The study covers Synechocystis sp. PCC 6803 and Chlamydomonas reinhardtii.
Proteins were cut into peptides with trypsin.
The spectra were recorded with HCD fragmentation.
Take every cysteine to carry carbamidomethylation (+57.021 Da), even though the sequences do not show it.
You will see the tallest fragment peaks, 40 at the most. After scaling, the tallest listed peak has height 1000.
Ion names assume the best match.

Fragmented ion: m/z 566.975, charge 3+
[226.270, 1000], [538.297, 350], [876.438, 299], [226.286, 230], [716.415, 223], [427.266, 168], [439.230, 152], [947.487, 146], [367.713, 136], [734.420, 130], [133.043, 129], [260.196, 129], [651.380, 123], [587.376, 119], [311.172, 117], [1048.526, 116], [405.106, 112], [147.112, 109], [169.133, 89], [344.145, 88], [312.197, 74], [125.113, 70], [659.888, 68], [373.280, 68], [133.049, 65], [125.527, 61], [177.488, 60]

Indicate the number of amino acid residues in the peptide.
15 residues long.

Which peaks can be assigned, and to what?
  133.043 imm(C(cam))
  147.112 y1
  169.133 a2
  260.196 y2
  311.172 int PVN
  344.145 int EDV
  373.280 y3
  405.106 int CED
  439.230 int PVNQ
  538.297 b5
  587.376 y5
  651.380 b6
  716.415 y6
  734.420 b7-H2O
  876.438 y7
  947.487 y8
  1048.526 y9

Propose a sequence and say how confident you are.
VPVNQITACEDVILK (confidence 0.99)